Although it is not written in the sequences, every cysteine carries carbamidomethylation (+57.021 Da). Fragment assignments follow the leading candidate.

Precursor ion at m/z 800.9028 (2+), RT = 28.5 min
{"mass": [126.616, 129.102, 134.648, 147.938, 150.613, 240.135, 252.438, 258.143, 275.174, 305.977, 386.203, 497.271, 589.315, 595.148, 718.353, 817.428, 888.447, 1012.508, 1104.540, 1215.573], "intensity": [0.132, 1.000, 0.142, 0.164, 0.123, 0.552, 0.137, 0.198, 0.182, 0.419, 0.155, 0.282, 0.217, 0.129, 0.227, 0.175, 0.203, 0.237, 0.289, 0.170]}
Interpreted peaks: y2 +QK 275.174, y4 +WQ 589.315, y5 +E 718.353, y6 +V 817.428, y7 +A 888.447, y9 +SE 1104.540, b2 +[Gln->pyro-Glu]-QK 240.135, b4 +KE 497.271, b9 1012.508, y1-H2O 129.102, y2-NH3 258.143, y3-NH3 386.203, y10-H2O 1215.573
Suggested sequence: [Gln->pyro-Glu]-QKKESEAVEWQQK (0.99)
Modified residues: cyclisation to pyroglutamate on the N-terminus | Matched intensity: 76% | Cleavages seen: 7 of 12 | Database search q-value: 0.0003 | Protein: Moesin (MSN, P26038) | Position in protein: 436-448 | Protein's organism: Homo sapiens

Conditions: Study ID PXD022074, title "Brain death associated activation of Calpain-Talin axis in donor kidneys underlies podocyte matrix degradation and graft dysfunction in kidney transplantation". Biological source: Homo sapiens. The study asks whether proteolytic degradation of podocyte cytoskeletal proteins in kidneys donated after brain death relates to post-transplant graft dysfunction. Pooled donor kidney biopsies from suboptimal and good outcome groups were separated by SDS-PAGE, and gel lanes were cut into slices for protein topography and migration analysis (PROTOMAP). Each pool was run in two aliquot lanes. Biopsies homogenised in RIPA with inhibitors; pools of five per outcome separated by SDS-PAGE, lanes cut into horizontal slices, in-gel reduction, alkylation and trypsin digestion; nano-UHPLC-MS/MS on Q Exactive HF, label-free. Proteolysis: trypsin. What were the spectra measured on? Q Exactive HF.